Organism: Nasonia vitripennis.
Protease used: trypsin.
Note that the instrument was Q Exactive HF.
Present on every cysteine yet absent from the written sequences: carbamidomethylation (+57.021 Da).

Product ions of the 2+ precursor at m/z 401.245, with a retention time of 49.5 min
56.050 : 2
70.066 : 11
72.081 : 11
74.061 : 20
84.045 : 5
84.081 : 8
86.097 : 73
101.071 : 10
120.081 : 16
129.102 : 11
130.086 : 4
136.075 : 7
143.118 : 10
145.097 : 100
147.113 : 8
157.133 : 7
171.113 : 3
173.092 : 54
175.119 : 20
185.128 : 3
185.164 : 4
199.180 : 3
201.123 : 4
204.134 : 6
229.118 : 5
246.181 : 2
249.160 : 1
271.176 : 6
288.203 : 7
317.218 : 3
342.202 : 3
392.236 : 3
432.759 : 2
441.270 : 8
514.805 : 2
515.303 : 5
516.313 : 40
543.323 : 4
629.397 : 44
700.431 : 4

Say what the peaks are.
a1: 74.061
imm. L/I: 86.097
a2: 145.097
int. AL-CO: 157.133
b2: 173.092
y1: 175.119
int. AL: 185.128
int. LD-CO: 201.123
int. LD: 229.118
y2-NH3: 271.176
y2: 288.203
int. LDI: 342.202
parent-H2O++: 392.236
y4: 516.313
y5: 629.397
y6: 700.431

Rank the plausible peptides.
TALDIIR
P(correct): 99%